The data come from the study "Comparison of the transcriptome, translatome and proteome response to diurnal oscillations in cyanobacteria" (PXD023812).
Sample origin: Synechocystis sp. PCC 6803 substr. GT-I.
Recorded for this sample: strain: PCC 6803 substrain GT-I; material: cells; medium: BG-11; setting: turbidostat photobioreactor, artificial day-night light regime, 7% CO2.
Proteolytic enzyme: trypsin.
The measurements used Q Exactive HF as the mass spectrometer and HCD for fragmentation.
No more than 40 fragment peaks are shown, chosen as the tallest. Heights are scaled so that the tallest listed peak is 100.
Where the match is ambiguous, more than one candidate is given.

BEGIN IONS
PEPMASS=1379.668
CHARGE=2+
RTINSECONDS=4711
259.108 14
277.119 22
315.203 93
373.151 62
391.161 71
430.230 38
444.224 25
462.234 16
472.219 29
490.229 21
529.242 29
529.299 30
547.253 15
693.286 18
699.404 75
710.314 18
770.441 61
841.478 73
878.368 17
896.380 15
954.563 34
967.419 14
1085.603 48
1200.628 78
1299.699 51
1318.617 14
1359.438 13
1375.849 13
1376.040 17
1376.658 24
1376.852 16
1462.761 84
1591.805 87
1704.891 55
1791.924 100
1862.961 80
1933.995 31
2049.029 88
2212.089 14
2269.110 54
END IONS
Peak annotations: 315.203 y3, 430.230 y4, 529.299 y5, 699.404 y7, 770.441 y8, 841.478 y9, 954.563 y10, 1085.603 y11, 1200.628 y12, 1299.699 y13, 1462.761 y14, 1591.805 y15, 1704.891 y16, 1791.924 y17, 1862.961 y18, 1933.995 y19, 2049.029 y20, 2212.089 y21, 2269.110 y22, 277.119 b2, 391.161 b3, 490.229 b4, 547.253 b5, 710.314 b6, 896.380 b8, 967.419 b9, 259.108 b2-H2O, 373.151 b3-H2O, 472.219 b4-H2O, 529.242 b5-H2O, 693.286 b6-NH3, 878.368 b8-H2O, 462.234 a4
Candidate peptides:
* EFNVGYN[Deamidated]AASLEYVDMLAAGIVDPAK, secure, 98%
PTMs: deamidation on N7; Calculated monoisotopic mass: 2757.3207 Da; Bond coverage: 21 of 25; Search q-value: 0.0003; Taxon: Synechocystis sp.; Residues whose order the peaks leave open: E1-F2, G20-I21, P24-K26